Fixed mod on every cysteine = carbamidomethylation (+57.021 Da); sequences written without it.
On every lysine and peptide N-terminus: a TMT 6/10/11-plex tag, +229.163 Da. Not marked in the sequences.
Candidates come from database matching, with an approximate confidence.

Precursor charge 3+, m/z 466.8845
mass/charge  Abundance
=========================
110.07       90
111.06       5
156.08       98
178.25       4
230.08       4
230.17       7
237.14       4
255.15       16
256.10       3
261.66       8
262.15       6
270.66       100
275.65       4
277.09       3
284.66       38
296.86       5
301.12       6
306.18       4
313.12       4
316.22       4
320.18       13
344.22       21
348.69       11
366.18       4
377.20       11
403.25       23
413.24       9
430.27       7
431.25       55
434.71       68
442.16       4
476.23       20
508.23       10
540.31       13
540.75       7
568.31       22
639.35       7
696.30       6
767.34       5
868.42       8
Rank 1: NSHAGGDM[Oxidation]EVH
Probability: 99%
Modified residues: oxidation on M8
Formula: C53[13C]4H88N17[15N]O21S
Precursor mass error: +8.6 ppm
Matched intensity: 76%
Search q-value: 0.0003
Measured neutral mass: 1397.632 Da
Order not shown by the fragments: none
Explained peaks: 110.07 is imm. H, 156.08 is y1, 230.08 is int. GGD, 230.17 is tag ion, 237.14 is y2-H2O, 255.15 is y2, 275.65 is b3-H2O++, 277.09 is int. M[Oxidation]E, 284.66 is b3++, 301.12 is int. AGGD, 316.22 is a1, 320.18 is b4++, 344.22 is b1, 348.69 is b5++, 366.18 is y3-H2O, 377.20 is b6++, 403.25 is a2, 413.24 is b2-H2O, 431.25 is b2, 434.71 is b7++, 508.23 is b8++, 540.31 is a3, 568.31 is b3, 639.35 is b4, 696.30 is y7-CH4SO, 767.34 is y8-CH4SO, 868.42 is b7

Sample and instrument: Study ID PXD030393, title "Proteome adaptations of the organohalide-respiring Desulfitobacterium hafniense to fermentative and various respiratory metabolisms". The sample originates from Desulfitobacterium hafniense DCB-2. Sample details: strain: DCB-2; material: cells; extract: OFF-Gel peptide fraction; fraction: 05. The protease used was trypsin. Precursors were fragmented using HCD; instrument: Orbitrap Fusion Lumos.